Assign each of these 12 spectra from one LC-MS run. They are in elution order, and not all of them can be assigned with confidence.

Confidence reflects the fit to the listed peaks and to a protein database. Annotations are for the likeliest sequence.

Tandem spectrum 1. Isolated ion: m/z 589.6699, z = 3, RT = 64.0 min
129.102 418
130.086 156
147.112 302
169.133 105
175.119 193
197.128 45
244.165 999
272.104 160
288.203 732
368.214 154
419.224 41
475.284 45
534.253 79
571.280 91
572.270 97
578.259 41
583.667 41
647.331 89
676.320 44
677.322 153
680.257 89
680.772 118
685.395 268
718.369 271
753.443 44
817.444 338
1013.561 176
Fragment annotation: 147.11 y1+, 419.22 y4+, 534.25 y5+, 647.33 y6+, 718.37 y7+, 817.44 y8+, 1013.56 y10+, 753.44 b7+, 475.28 b9++, 129.10 y1-H2O+, 130.09 y1-NH3+, 368.21 b7-H2O++, 583.67 prec-NH3+++
Putative peptide: GRVKPNTPVVAIDTNGK at M+1
Estimated probability: 90%

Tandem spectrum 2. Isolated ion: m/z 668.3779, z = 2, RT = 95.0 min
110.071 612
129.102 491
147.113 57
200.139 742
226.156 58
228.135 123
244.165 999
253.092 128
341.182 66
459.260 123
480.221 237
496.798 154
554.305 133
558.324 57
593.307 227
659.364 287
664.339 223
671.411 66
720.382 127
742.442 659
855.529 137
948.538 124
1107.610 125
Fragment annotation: 147.11 y1+, 244.17 y2+, 459.26 y4+, 558.32 y5+, 671.41 y6+, 742.44 y7+, 855.53 y8+, 496.80 y9++, 1107.61 y10+, 554.31 y10++, 228.14 b2+, 480.22 b4+, 593.31 b5+, 664.34 b6+, 129.10 y1-H2O+, 226.16 y2-H2O+, 341.18 y3-NH3+, 200.14 a2+, 659.36 prec-NH3++, 253.09 DH internal, 110.07 imm(H)
Putative peptide: NIDHLAIVTNPK at M+1
Estimated probability: 99%

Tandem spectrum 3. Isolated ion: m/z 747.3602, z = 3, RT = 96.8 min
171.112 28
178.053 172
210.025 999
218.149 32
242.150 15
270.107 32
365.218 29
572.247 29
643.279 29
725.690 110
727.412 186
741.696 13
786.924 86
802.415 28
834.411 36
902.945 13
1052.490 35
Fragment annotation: 218.15 y2+, 365.22 y3+, 834.41 y16++, 902.95 y17++, 572.25 b5+, 643.28 b6+, 802.42 y16-CH4SO++, 270.11 b3-H2O+, 725.69 prec-CH4SO+++
Putative peptide: GTEFHAGYGVGM[Oxidation]GKDHTLFAK at M+1
Estimated probability: 90%

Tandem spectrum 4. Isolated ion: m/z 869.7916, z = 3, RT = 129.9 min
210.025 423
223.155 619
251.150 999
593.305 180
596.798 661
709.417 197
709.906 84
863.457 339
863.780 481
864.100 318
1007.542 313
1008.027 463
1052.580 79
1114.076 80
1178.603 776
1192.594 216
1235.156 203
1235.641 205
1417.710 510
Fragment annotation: 1052.58 y9+, 1007.54 y17++, 1114.08 y19++, 1178.60 y20++, 1235.16 y21++, 251.15 b2+, 593.31 b5+, 223.16 a2+, 863.46 prec-H2O+++, 863.78 prec-NH3+++
Putative peptide: HLEVNPHLNHTYVEQHLLGISR at M+1
Estimated probability: 55%

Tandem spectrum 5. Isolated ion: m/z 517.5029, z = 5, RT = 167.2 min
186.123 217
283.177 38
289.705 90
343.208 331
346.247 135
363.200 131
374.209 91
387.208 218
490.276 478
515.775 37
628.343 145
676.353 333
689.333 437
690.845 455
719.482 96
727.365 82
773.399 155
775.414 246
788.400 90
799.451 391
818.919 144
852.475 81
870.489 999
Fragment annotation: 374.21 y3+, 689.33 y5+, 788.40 y6+, 690.85 y11++, 818.92 y14++, 719.48 b7+, 283.18 PGK internal
Putative peptide: LPGKPLLLIAGKPMVQHVWEQAR at M+2
Estimated probability: 90%

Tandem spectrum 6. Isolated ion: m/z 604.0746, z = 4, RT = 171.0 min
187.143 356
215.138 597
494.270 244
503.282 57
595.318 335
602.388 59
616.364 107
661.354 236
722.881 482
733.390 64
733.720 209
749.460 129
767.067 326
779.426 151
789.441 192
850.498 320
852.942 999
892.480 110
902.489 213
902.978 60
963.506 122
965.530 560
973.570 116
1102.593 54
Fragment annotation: 661.35 y6+, 789.44 y7+, 973.57 y9+, 1102.59 y10+, 722.88 y13++, 852.94 y15++, 902.49 y16++, 733.39 y20+++, 767.07 y21+++, 215.14 b2+, 902.98 b17-H2O++, 187.14 a2+, 733.72 y20+++ M+1
Putative peptide: ITGISHVPYNDLEALKAQISDK at M+1
Estimated probability: 90%

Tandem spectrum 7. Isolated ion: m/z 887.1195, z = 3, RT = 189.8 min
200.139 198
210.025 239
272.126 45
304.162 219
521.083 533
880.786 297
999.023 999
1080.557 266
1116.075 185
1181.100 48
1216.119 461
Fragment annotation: 304.16 y2+, 999.02 y17++, 1080.56 y18++, 1116.08 y19++, 1216.12 y21++, 200.14 a2+, 880.79 prec-H2O+++, 272.13 AEA internal
Putative peptide: QVAEAYPQINSISDLNQVLRDER at M+1
Estimated probability: 60%

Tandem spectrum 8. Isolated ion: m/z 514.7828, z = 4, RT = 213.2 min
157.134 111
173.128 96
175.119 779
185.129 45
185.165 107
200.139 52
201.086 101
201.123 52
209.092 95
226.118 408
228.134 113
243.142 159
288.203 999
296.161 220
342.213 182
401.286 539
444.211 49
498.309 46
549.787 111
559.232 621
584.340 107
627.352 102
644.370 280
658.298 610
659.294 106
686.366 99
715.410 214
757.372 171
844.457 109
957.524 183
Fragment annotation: 175.12 y1+, 288.20 y2+, 401.29 y3+, 644.37 y5+, 715.41 y6+, 844.46 y7+, 957.52 y8+, 444.21 b4+, 559.23 b5+, 658.30 b6+, 757.37 b7+, 549.79 b10++, 498.31 y4-NH3+, 627.35 y5-NH3+, 584.34 y10-NH3++, 226.12 b2-H2O+, 200.14 KA internal, 201.09 AE internal, 228.13 NL internal, 243.14 NK internal, 342.21 VNK internal
Putative peptide: DKAEDVVNKVLEAENLLR at M+1
Estimated probability: 99%

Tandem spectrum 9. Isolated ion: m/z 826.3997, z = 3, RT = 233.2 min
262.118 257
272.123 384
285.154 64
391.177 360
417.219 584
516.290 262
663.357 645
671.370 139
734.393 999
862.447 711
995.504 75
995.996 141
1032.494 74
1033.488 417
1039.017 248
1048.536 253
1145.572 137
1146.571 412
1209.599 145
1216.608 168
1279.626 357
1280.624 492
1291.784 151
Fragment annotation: 417.22 y4+, 516.29 y5+, 663.36 y6+, 734.39 y7+, 862.45 y8+, 1048.54 y9+, 1216.61 y11+
Putative peptide: QTFLDDLGPESGPAWQAFVGNAR at M+1
Estimated probability: 90%

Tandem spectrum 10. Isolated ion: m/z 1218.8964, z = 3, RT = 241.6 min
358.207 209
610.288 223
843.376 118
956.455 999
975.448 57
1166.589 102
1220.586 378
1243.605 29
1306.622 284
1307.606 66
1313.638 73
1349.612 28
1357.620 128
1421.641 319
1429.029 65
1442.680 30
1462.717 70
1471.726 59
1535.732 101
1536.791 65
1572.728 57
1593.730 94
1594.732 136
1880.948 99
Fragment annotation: 358.21 y4+, 975.45 y10+, 610.29 y12++, 1306.62 y13+, 1421.64 y14+, 1349.61 y24++, 843.38 b7+, 956.46 b8+, 1166.59 b10+, 1313.64 b11+, 1442.68 b12+
Putative peptide: ADDRAWQLPLFEEYQEQLDSPFADM[Oxidation]GNIGGPK at M+1
Estimated probability: 80%

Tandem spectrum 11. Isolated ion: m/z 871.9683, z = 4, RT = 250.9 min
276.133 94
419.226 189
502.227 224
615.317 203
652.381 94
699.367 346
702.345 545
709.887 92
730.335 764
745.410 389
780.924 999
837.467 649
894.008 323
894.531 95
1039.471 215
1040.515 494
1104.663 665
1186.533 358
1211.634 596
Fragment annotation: 1104.66 y10+, 652.38 y12++, 709.89 y13++, 745.41 y14++, 780.92 y15++, 837.47 y16++, 894.01 y17++, 419.23 b4+, 702.35 b7+
Putative peptide: FAVTPGEPAGIGPDLC[Carbamidomethyl]LLLAADAQPHPLIAITSR at M+3
Estimated probability: 90%

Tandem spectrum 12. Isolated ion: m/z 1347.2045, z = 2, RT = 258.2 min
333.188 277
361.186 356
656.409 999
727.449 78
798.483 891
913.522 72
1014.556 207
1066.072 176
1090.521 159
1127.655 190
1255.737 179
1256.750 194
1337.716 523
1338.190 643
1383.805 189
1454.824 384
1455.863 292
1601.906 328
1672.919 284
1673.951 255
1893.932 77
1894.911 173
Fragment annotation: 333.19 y3+, 656.41 y6+, 727.45 y7+, 798.48 y8+, 913.52 y9+, 1014.56 y10+, 1127.66 y11+, 1255.74 y12+, 1383.81 y13+, 1454.82 y14+, 1601.91 y15+, 1672.92 y16+, 1066.07 y20++, 361.19 b3+, 1090.52 b10+, 1893.93 b17+, 1337.72 prec-NH3++, 1256.75 y12+ M+1
Putative peptide: NFVAESLEEAFAQKLTDAAPLIASR at M+2
Estimated probability: 70%
Lower-ranked matches: NFVAESIEEAFAQKLTDAAPLIASR at M+2 - 25%
These differ only by I and L, which have the same mass.

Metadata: The sample was sourced from Pseudomonas putida KT2440. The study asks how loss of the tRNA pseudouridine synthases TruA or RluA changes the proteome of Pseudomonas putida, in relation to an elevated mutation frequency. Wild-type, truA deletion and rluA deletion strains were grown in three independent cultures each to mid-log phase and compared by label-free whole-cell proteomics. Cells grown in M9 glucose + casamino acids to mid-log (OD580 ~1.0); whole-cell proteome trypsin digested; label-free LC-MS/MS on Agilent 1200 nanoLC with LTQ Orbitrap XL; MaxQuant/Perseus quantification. Recorded for this sample: strain: PaW85 (KT2440 isogenic); material: whole cells; genotype: wild type; medium: M9 glucose + casamino acids; time: mid-log phase. Enzyme used for proteolysis: trypsin. Instrument: LTQ Orbitrap XL.